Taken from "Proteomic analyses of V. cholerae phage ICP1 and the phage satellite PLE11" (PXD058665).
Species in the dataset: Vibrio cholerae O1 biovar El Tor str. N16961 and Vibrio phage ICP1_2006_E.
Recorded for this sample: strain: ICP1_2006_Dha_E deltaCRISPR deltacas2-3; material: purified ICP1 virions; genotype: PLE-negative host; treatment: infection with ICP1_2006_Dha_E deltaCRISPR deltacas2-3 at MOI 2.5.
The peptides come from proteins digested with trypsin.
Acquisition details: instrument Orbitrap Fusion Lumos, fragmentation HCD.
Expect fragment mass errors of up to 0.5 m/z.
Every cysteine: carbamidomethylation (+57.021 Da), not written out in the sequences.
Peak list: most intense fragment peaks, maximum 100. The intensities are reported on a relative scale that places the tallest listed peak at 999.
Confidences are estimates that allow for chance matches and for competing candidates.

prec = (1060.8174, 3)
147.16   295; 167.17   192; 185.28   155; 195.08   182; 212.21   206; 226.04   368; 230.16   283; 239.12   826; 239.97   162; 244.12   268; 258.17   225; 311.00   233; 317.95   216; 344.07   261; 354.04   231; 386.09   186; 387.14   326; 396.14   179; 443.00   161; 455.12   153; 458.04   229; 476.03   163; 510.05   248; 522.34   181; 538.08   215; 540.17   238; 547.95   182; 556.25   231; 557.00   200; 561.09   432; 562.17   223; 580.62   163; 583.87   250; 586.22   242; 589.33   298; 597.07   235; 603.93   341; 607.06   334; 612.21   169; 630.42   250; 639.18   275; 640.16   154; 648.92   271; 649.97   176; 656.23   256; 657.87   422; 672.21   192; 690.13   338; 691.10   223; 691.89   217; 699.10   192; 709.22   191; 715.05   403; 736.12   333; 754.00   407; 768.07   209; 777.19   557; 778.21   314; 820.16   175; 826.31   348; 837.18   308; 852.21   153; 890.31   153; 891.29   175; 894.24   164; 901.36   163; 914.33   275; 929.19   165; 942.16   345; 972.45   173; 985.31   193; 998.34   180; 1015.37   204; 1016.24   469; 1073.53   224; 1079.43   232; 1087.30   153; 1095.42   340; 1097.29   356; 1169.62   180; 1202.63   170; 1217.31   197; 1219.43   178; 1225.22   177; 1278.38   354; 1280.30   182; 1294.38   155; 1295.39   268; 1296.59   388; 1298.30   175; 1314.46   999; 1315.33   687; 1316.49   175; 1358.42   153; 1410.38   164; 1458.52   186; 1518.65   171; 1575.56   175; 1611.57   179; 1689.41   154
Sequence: QQMTN[Deamidated]LHAGDQAYM[Oxidation]FLPSDTHSETGQGAK
Assignment confidence: unlikely
Other contenders: Q[Deamidated]QMTNLHAGDQAYM[Oxidation]FLPSDTHSETGQGAK (unlikely); QQMTNLHAGDQAYM[Oxidation]FLPSDTHSETGQGAK at M+1 (unlikely); QQ[Deamidated]MTNLHAGDQAYM[Oxidation]FLPSDTHSETGQGAK (unlikely)
Observed mass: 3179.430 Da
Assignments, taking the likeliest candidate:
- 1314.46: y13
- 1315.33: y13 13C
- 777.19: y8
- 561.09: y6
- 657.87: y13(2+)
- 1097.29: b10
- 1278.38: b12-H2O
- 603.93: b5
- 690.13: y7
- 778.21: y8 13C
- 837.18: b7-NH3
- 914.33: y9
- 1015.37: y10
- 1217.31: y12
- 699.10: b6-H2O
- 672.21: y7-H2O
- 998.34: y10-NH3
- 1225.22: b11
- 1202.63: b21(2+)